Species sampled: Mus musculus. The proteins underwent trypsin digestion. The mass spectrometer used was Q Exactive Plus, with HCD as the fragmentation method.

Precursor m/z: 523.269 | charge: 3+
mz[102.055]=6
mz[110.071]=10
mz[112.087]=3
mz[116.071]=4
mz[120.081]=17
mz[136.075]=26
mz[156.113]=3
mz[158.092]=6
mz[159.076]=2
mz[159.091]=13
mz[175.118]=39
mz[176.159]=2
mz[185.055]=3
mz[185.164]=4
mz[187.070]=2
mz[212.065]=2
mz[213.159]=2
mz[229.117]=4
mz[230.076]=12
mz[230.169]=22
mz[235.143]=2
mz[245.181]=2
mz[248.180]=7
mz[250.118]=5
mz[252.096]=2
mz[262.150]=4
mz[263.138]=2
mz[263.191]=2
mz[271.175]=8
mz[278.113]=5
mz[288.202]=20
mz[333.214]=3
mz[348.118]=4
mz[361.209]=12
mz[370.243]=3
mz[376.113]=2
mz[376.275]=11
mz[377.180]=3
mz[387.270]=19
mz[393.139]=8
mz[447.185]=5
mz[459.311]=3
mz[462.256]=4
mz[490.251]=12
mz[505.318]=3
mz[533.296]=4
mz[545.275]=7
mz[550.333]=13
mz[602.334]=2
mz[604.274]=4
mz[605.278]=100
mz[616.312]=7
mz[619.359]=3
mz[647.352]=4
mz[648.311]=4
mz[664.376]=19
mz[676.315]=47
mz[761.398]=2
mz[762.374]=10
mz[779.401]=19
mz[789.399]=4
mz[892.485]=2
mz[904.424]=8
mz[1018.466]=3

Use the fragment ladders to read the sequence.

Precursor at m/z 523.269 and 3+, hence neutral mass 1566.785 Da.

Reading from the C-terminal end, the y series starts at water plus a proton (19.018):
y1 175.118: +156.100 = R
y2 288.202: +113.084 = L/I
y3 387.270: +99.068 = V
y4 550.333: +163.063 = Y
y5 664.376: +114.043 = N
y6 779.401: +115.025 = D
y7 892.485: +113.084 = L/I
Step from the final y ion to the whole peptide (MH+): 675.31 = an unresolved gap

Stepping through the b ions from the N-terminus, beginning from a proton (1.007):
b1 361.209: +360.202 = M with the terminal +229.16
b2 490.251: +129.042 = E
b3 605.278: +115.027 = D
b4 676.315: +71.037 = A
b5 789.399: +113.084 = L/I
b6 904.424: +115.025 = D
b7 1018.466: +114.042 = N

[TMT6plex]-MEDALDNYVIR, calculated mass 1566.791 Da, is the peptide that was matched. These steps cannot tell L from I.

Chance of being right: 0.99
Peak labels: 175.118: y1, 288.202: y2, 387.270: y3, 550.333: y4, 664.376: y5, 779.401: y6, 892.485: y7, 361.209: b1, 490.251: b2, 605.278: b3, 676.315: b4, 789.399: b5, 904.424: b6, 1018.466: b7, 158.092: y1-17, 271.175: y2-17, 370.243: y3-17, 647.352: y5-17, 761.398: y6-18, 762.374: y6-17, 333.214: a1, 462.256: a2, 159.076: int DA-28, 185.164: int VI-28, 187.070: int DA, 213.159: int VI, 229.117: int LD, 230.076: int DN, 235.143: int YV-28, 250.118: int NY-28, 263.138: int YV, 278.113: int NY, 377.180: int NYV, 393.139: int DNY, 102.055: imm. E, 112.087: imm. R-17, 136.075: imm. Y, 230.169: intact tag